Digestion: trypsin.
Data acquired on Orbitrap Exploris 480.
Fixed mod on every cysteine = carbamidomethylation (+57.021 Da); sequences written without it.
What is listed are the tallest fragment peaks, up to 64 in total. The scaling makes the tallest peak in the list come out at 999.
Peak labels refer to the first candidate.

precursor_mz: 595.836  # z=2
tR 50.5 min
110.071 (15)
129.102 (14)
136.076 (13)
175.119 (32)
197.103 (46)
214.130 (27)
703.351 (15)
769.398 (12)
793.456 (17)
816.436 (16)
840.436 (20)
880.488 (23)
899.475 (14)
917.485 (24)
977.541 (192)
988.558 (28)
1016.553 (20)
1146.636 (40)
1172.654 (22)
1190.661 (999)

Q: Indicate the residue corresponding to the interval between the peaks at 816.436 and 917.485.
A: Peak-to-peak difference 101.049; matches threonine (T), residue mass 101.048.

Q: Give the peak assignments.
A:
* 175.12 = y1
* 197.10 = b2-NH3
* 214.13 = b2
* 703.35 = b7
* 793.46 = y7
* 816.44 = b8
* 880.49 = y8
* 899.48 = b9-H2O
* 917.49 = b9
* 977.54 = y9
* 988.56 = a10
* 1016.55 = b10
* 1190.66 = parent

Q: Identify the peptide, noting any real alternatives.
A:
- GRPSGFTITVR	secure, 99%

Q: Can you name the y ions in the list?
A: y1, y7, y8 and y9.

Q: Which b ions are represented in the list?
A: b2, b7, b8, b9 and b10.